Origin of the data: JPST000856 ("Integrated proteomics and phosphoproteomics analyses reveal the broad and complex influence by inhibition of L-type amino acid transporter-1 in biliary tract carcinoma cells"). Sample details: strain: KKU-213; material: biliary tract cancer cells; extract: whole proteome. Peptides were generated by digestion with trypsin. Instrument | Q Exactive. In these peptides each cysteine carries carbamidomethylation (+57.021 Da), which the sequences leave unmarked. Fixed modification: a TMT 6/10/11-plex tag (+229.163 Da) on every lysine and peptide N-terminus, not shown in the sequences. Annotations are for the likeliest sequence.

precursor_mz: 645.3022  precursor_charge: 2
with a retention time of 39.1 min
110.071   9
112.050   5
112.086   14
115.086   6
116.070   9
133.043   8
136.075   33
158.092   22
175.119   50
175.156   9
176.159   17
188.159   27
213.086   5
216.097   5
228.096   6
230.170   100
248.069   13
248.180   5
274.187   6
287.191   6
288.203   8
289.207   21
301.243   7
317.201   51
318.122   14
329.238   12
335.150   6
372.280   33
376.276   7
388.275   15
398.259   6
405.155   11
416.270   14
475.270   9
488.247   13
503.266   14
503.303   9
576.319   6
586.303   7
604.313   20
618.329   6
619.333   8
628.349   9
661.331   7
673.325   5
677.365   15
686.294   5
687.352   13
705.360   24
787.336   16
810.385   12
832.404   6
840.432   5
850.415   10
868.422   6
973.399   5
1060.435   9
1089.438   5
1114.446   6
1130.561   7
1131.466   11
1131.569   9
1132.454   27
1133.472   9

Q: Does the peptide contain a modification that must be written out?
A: No, there is none to report.

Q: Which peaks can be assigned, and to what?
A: 175.119 -> y(1), 335.150 -> y(2), 686.294 -> y(5), 787.336 -> y(6), 973.399 -> y(8), 317.201 -> b(1), 503.266 -> b(3), 604.313 -> b(4), 705.360 -> b(5), 868.422 -> b(6), 158.092 -> y(1)-NH3, 318.122 -> y(2)-NH3, 405.155 -> y(3)-NH3, 586.303 -> b(4)-H2O, 687.352 -> b(5)-H2O, 850.415 -> b(6)-H2O, 289.207 -> a(1), 475.270 -> a(3), 576.319 -> a(4), 677.365 -> a(5), 840.432 -> a(6), 112.086 -> imm. R-NH3, 133.043 -> imm. C(cam), 136.075 -> imm. Y, 230.170 -> intact tag

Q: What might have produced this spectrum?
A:
1) SGETTYSCR [confident, 99%]